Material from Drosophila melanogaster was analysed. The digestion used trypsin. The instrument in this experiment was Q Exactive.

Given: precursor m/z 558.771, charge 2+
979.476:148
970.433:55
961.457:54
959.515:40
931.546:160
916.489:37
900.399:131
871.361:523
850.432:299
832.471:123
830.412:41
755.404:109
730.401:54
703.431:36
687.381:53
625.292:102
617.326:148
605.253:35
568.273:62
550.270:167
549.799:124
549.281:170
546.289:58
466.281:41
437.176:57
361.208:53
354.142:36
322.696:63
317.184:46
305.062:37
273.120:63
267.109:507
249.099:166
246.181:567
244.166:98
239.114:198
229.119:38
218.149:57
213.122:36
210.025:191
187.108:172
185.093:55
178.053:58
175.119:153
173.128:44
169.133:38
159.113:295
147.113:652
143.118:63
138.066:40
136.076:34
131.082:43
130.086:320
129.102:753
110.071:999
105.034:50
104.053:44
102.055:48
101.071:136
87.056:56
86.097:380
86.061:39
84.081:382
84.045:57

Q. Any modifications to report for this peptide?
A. Nope.

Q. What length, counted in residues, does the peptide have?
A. A total of 10 residues.

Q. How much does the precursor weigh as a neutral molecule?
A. Evaluating 2 × (m/z − 1.00728) gives 1115.527 Da.

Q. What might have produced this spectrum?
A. {"HESTLGMDVK": 0.99}

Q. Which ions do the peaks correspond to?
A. y(1) 147.11; y(2) 246.18; y(3) 361.21; y(8) 850.43; y(9) 979.48; b(2) 267.11; b(3) 354.14; b(5) 568.27; b(6) 625.29; b(8) 871.36; b(9) 970.43; y(1)-H2O 129.10; y(1)-NH3 130.09; y(9)-H2O 961.46; b(2)-H2O 249.10; b(4)-H2O 437.18; a(2) 239.11; immonium E-H2O 84.05; immonium K-NH3 84.08; immonium L/I 86.10; immonium E 102.06; immonium M 104.05; immonium H 110.07

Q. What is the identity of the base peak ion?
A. mz=110.071; ion=immonium H; description=the immonium ion of histidine